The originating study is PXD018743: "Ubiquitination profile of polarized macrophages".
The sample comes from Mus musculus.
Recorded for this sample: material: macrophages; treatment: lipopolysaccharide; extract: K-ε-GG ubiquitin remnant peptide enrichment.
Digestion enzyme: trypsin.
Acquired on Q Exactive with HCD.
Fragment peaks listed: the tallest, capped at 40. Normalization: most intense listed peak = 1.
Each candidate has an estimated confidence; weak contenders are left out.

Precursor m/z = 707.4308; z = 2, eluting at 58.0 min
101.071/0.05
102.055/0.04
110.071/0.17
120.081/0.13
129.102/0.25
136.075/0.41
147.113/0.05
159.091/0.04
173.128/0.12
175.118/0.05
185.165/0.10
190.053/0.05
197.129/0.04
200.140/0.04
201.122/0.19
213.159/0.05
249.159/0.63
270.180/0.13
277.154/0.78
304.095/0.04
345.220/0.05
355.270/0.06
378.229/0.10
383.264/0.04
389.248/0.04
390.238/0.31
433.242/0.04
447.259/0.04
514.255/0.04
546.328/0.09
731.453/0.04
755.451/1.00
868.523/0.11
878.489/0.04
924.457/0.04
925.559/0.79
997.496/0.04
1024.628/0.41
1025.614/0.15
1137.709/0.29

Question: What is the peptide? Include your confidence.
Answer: IYLVGLPAK[+114.0429]VAR [99%]

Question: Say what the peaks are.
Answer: [(136.075, "imm Y"), (175.118, "y(1)"), (185.165, "int LV-CO"), (213.159, "int LV"), (249.159, "a(2)"), (270.180, "int LVG"), (277.154, "b(2)"), (345.220, "y(3)"), (378.229, "y(6) 2+"), (383.264, "int LVGL"), (390.238, "b(3)"), (433.242, "int YLVG"), (546.328, "b(5)"), (755.451, "y(6)"), (925.559, "y(8)"), (1024.628, "y(9)"), (1137.709, "y(10)")]

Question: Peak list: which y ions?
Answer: y1, y3, y6, y8, y9 and y10.

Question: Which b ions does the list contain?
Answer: b2, b3 and b5.

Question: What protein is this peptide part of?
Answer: Protein mono-ADP-ribosyltransferase PARP14 (Parp14, Q2EMV9), residues 968 to 979.